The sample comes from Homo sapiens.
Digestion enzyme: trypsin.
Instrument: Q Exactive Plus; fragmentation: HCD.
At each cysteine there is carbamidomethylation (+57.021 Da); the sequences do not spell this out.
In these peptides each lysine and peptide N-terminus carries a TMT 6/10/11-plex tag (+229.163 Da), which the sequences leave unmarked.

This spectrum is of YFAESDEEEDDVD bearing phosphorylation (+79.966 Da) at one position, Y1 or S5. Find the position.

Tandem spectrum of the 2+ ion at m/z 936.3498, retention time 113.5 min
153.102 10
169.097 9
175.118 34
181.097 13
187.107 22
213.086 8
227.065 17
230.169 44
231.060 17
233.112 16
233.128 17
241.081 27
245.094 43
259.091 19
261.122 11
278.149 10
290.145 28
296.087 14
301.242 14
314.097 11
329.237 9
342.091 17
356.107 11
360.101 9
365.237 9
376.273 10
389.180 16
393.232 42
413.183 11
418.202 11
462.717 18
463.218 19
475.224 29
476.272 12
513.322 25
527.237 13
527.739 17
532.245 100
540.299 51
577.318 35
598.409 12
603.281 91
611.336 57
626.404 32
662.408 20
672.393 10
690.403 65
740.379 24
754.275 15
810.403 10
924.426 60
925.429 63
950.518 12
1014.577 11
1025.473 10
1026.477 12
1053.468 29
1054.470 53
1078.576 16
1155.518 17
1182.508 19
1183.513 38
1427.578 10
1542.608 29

The site is S5, that is, YFAES(ph)DEEEDDVD. Ion(s) b1 at 393.232, b2 at 540.299 and b3 at 611.336: match for S5, no match for Y1.

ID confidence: near certain
Marked peaks: b6-H3PO4 13C = 925.429; b6-H3PO4 = 924.426; b3 = 611.336; b2 = 540.299; intact tag = 230.169; b1 = 393.232; b7-H3PO4 = 1053.468; b4 = 740.379; b8-H3PO4 = 1182.508; y2 = 233.112; a1 = 365.237